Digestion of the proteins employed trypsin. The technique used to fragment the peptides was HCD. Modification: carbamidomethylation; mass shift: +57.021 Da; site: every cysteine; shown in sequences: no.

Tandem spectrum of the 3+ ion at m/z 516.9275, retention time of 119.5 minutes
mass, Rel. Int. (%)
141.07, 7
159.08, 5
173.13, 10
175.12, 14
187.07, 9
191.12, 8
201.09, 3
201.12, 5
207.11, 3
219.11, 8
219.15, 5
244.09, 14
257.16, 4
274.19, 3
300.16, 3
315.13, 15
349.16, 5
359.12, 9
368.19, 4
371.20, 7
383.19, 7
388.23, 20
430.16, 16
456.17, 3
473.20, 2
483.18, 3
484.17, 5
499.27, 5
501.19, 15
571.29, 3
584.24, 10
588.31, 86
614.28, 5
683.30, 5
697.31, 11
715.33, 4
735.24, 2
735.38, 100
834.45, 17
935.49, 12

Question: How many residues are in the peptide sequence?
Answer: Peptide length = 14 residues.

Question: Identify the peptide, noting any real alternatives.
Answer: ADQDAITVFAENVR - 99%

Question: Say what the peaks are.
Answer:
  159.08 a2+
  173.13 int TV-CO
  175.12 y1+
  187.07 b2+
  191.12 int FA-CO
  201.09 int AE
  201.12 int TV
  219.11 int FA
  244.09 int DQ
  257.16 y2-NH3+
  274.19 y2+
  300.16 int DAI
  315.13 b3+
  359.12 int DQD
  368.19 y6++
  371.20 y3-NH3+
  388.23 y3+
  430.16 b4+
  473.20 a5+
  483.18 b5-H2O+
  499.27 y4-H2O+
  501.19 b5+
  571.29 y5-NH3+
  588.31 y5+
  614.28 b6+
  697.31 b7-H2O+
  715.33 b7+
  735.38 y6+
  834.45 y7+
  935.49 y8+

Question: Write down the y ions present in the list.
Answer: y1, y2, y3, y5, y6, y7 and y8.

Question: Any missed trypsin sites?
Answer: Count: 0.

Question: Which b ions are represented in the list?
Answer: b2, b3, b4, b5, b6 and b7.